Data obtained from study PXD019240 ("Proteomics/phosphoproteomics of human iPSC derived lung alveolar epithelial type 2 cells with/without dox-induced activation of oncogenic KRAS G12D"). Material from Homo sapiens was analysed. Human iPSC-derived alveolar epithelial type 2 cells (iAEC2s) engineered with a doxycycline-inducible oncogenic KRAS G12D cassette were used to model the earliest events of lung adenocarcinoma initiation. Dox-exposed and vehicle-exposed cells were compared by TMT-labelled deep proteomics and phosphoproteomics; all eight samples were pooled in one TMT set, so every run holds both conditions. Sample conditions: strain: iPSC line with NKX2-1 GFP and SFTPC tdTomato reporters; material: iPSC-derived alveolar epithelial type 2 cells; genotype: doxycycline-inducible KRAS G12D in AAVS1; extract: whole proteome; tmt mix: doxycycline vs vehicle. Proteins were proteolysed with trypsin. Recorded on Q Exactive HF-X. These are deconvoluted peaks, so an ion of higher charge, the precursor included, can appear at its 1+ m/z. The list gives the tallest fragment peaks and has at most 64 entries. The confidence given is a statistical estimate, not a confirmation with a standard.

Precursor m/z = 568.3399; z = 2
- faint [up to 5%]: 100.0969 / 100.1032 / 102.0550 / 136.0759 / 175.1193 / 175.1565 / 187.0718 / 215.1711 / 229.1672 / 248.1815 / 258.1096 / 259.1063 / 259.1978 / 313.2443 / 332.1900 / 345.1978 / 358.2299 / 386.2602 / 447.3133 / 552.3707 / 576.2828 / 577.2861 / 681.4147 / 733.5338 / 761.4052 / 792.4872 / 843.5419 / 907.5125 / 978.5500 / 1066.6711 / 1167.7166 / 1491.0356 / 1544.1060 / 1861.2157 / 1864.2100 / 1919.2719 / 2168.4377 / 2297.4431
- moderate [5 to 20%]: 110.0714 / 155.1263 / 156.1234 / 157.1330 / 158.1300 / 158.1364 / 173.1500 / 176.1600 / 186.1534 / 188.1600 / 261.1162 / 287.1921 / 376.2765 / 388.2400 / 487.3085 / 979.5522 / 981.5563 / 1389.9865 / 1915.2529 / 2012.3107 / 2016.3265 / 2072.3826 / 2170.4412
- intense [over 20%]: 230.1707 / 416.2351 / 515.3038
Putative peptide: [TMT6plex]-N[Deamidated]GSSLAK[TMT6plex]
Match confidence: weak
Observed mass: 1134.665 Da
Peaks accounted for:
230.1707,intact tag
345.1978,b1
376.2765,y1
447.3133,y2
576.2828,b4